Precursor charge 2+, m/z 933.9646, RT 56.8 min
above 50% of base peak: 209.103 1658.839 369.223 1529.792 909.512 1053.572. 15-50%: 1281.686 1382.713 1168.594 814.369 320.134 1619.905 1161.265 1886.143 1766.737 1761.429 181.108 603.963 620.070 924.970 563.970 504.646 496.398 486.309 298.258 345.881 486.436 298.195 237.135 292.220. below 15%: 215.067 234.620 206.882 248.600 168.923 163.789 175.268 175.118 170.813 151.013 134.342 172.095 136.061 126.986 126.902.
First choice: HAEFTLDGSGPATLTPPR
Conf.: 90%
Other candidates: n/a
Modifications: none; Formula: C82H127N23O27; Calculated monoisotopic mass: 1865.9272 Da; Explained intensity: 58%; Cleavages seen: 9 of 17; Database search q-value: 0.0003; Organism: Candidatus Thiodictyon
Labelled peaks:
- 175.118: y1
- 369.223: y3
- 909.512: y9
- 1053.572: y11
- 1168.594: y12
- 1281.686: y13
- 1382.713: y14
- 1529.792: y15
- 1658.839: y16
- 209.103: b2
- 814.369: b7
- 320.134: b3-H2O
- 181.108: a2
- 924.970: prec-H2O++

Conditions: The sample derives from Candidatus Thiodictyon syntrophicum str. Cad16. The enzyme used for digestion was trypsin. Tandem mass spectra were obtained on Q Exactive by means of HCD fragmentation.